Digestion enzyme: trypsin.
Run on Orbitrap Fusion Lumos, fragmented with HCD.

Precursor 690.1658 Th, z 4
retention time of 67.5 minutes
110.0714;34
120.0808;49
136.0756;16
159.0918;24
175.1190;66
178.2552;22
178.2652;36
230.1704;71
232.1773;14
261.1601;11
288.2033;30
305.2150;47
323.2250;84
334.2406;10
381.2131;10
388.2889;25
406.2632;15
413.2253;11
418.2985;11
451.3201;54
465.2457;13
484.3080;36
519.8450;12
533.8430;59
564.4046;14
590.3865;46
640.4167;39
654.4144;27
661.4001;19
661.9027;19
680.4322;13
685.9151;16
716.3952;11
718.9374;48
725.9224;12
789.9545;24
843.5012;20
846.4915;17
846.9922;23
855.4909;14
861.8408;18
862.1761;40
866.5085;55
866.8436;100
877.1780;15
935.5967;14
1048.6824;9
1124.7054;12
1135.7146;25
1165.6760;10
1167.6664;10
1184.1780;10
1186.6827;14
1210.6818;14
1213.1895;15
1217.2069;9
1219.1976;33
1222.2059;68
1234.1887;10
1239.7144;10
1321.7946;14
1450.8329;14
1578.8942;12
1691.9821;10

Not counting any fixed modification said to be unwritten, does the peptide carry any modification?
Yes. Modification entry: a TMTpro tag on the N-terminus, a TMTpro tag on K2 and a TMTpro tag on K14.

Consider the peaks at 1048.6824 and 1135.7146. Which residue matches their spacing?
The difference is 87.0322, which corresponds to serine (S), residue mass 87.0320.

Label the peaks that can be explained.
159.0918 imm W; 175.1190 y1; 305.2150 tag ion; 406.2632 b1; 484.3080 b3++; 533.8430 b4++; 590.3865 b5++; 654.4144 b6++; 661.4001 y8++; 661.9027 y8++ iso1; 685.9151 prec-NH3++++; 718.9374 b7++; 725.9224 y9++; 789.9545 y10++; 846.4915 y11++; 846.9922 y11++ iso1; 855.4909 b9++; 935.5967 y5; 1048.6824 y6; 1135.7146 y7; 1321.7946 y8; 1450.8329 y9; 1578.8942 y10; 1691.9821 y11

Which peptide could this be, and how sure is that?
(tmtpro)-TK(tmtpro)EVIQEWSLTNIK(tmtpro)R 99%

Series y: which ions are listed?
y1, y5, y6, y7, y8, y9, y10 and y11.